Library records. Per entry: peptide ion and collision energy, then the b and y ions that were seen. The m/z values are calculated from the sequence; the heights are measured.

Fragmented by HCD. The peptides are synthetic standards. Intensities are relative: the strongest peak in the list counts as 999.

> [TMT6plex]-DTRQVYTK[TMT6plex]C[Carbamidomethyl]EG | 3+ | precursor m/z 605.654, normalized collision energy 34
1213.608 , 40 <y8>
1093.584 , 10 <b7>
1085.550 , 40 <y7>
992.536 , 10 <b6>
986.481 , 120 <y6>
823.418 , 200 <y5>
735.882 , 999 <y10^2+>
730.405 , 10 <b4>
725.925 , 20 <b8^2+>
722.370 , 120 <y4>
685.358 , 50 <y9^2+>
602.346 , 70 <b3>
547.296 , 40 <b7^2+>
496.772 , 80 <b6^2+>
493.744 , 20 <y6^2+>
446.245 , 50 <b2>
415.240 , 70 <b5^2+>
365.706 , 120 <b4^2+>
365.113 , 90 <y3>
345.197 , 959 <b1>
301.677 , 280 <b3^2+>

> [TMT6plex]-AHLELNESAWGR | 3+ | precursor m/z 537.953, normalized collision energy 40
1061.501 , 30 <y9>
932.458 , 100 <y8>
819.374 , 200 <y7>
793.477 , 20 <b5>
705.331 , 130 <y6>
680.393 , 220 <b4>
576.289 , 290 <y5>
551.350 , 170 <b3>
518.785 , 20 <b7^2+>
489.257 , 110 <y4>
454.264 , 50 <b6^2+>
438.266 , 999 <b2>
418.220 , 110 <y3>
397.242 , 90 <b5^2+>
340.700 , 480 <b4^2+>
301.207 , 190 <b1>
276.179 , 160 <b3^2+>
232.140 , 70 <y2>
219.637 , 160 <b2^2+>
175.119 , 80 <y1>

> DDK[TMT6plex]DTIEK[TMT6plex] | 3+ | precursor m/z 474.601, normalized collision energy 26
834.477 , 40 <y5>
719.450 , 50 <y4>
703.346 , 160 <b4>
618.402 , 230 <y3>
588.319 , 110 <b3>
523.764 , 80 <b7^2+>
505.318 , 999 <y2>
459.243 , 180 <b6^2+>
402.700 , 240 <b5^2+>
376.276 , 659 <y1>
360.229 , 20 <y4^2+>
352.177 , 150 <b4^2+>
309.705 , 40 <y3^2+>

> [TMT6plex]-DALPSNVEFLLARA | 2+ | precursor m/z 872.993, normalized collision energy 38
1400.790 , 80 <y13>
1329.753 , 50 <y12>
1216.668 , 200 <y11>
1202.625 , 30 <b9>
1119.616 , 20 <y10>
1055.557 , 70 <b8>
1032.584 , 20 <y9>
926.514 , 30 <b7>
918.541 , 20 <y8>
827.446 , 140 <b6>
819.472 , 20 <y7>
713.403 , 40 <b5>
690.430 , 110 <y6>
626.371 , 10 <b4>
543.361 , 40 <y5>
529.318 , 609 <b3>
430.277 , 50 <y4>
416.234 , 999 <b2>
345.197 , 779 <b1>
317.193 , 50 <y3>
246.156 , 60 <y2>

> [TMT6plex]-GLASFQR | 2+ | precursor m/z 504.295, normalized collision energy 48
721.399 , 20 <y6>
705.413 , 40 <b5>
608.315 , 80 <y5>
558.345 , 679 <b4>
537.278 , 70 <y4>
471.313 , 779 <b3>
450.246 , 60 <y3>
400.276 , 579 <b2>
303.178 , 80 <y2>
287.192 , 380 <b1>
175.119 , 999 <y1>

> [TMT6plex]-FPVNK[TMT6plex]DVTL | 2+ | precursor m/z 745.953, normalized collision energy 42
1159.688 , 10 <b6>
1114.667 , 280 <y8>
1017.614 , 50 <y7>
918.546 , 130 <y6>
804.503 , 80 <y5>
687.403 , 100 <b4>
680.405 , 20 <b8^2+>
629.882 , 40 <b7^2+>
580.347 , 529 <b6^2+>
573.360 , 110 <b3>
522.834 , 30 <b5^2+>
474.291 , 110 <b2>
377.239 , 999 <b1>
233.150 , 30 <y2>

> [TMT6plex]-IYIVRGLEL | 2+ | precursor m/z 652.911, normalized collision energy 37
962.567 , 869 <y8>
799.504 , 160 <y7>
718.470 , 500 <b4>
686.420 , 200 <y6>
619.402 , 889 <b3>
587.351 , 669 <y5>
522.842 , 170 <b7^2+>
506.318 , 539 <b2>
466.300 , 130 <b6^2+>
437.789 , 500 <b5^2+>
374.229 , 20 <y3>
343.254 , 999 <b1>
261.145 , 90 <y2>
132.102 , 110 <y1>

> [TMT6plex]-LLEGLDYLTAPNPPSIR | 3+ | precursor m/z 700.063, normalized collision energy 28
1318.746 , 70 <b10>
1247.708 , 50 <b9>
1146.661 , 80 <b8>
1065.605 , 30 <y10>
1033.577 , 360 <b7>
952.521 , 350 <y9>
870.513 , 649 <b6>
851.473 , 170 <y8>
780.436 , 999 <y7>
755.486 , 110 <b5>
683.383 , 50 <y6>
642.402 , 50 <b4>
585.381 , 50 <b3>
569.341 , 240 <y5>
472.288 , 30 <y4>
456.338 , 30 <b2>
426.240 , 60 <y8^2+>
390.722 , 340 <y7^2+>
343.254 , 10 <b1>
285.174 , 60 <y5^2+>

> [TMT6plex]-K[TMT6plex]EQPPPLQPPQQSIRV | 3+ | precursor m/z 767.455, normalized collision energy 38
1456.827 , 70 <y13>
1376.830 , 20 <b8>
1359.774 , 120 <y12>
1262.722 , 190 <y11>
1248.772 , 20 <b7>
1165.669 , 60 <y10>
1052.585 , 90 <y9>
941.582 , 30 <b4>
924.526 , 599 <y8>
844.529 , 330 <b3>
827.473 , 190 <y7>
730.421 , 40 <y6>
728.917 , 40 <y13^2+>
716.471 , 150 <b2>
688.919 , 140 <b8^2+>
680.391 , 140 <y12^2+>
631.864 , 10 <y11^2+>
624.889 , 140 <b7^2+>
602.362 , 60 <y5>
587.428 , 80 <b1>
568.347 , 60 <b6^2+>
519.821 , 220 <b5^2+>
474.303 , 40 <y4>
471.295 , 899 <b4^2+>
462.767 , 200 <y8^2+>
422.768 , 999 <b3^2+>
414.240 , 80 <y7^2+>
387.271 , 20 <y3>
358.739 , 340 <b2^2+>
294.218 , 50 <b1^2+>
274.187 , 20 <y2>